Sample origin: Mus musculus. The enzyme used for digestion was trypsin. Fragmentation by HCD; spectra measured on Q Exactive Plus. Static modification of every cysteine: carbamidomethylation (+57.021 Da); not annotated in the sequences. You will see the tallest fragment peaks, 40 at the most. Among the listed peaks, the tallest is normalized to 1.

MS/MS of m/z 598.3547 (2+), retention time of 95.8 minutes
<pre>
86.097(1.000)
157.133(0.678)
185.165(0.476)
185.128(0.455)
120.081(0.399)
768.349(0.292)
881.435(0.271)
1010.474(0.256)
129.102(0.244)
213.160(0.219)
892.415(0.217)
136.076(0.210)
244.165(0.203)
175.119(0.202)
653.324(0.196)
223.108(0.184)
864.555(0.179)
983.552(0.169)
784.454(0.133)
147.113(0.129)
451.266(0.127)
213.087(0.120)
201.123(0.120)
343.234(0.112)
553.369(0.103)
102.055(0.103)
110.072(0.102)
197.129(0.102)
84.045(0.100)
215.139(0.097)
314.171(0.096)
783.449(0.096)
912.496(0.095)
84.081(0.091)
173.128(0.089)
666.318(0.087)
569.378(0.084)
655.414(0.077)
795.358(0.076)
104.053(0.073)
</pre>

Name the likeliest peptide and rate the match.
VIAQELANLPK
Estimated confidence: 0.99

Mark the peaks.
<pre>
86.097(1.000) L/I immonium
157.133(0.678) ?
185.165(0.476) a2
185.128(0.455) ?
120.081(0.399) ?
768.349(0.292) ?
881.435(0.271) ?
1010.474(0.256) ?
129.102(0.244) y1-H2O
213.160(0.219) b2
892.415(0.217) ?
136.076(0.210) ?
244.165(0.203) y2
175.119(0.202) ?
653.324(0.196) ?
223.108(0.184) ?
864.555(0.179) ?
983.552(0.169) y9
784.454(0.133) y7
147.113(0.129) y1
451.266(0.127) ?
213.087(0.120) ?
201.123(0.120) ?
343.234(0.112) ?
553.369(0.103) ?
102.055(0.103) E immonium
110.072(0.102) ?
197.129(0.102) ?
84.045(0.100) E-H2O immonium
215.139(0.097) ?
314.171(0.096) int(ELA)
783.449(0.096) ?
912.496(0.095) ?
84.081(0.091) K-NH3 immonium
173.128(0.089) ?
666.318(0.087) ?
569.378(0.084) ?
655.414(0.077) y6
795.358(0.076) ?
104.053(0.073) ?
</pre>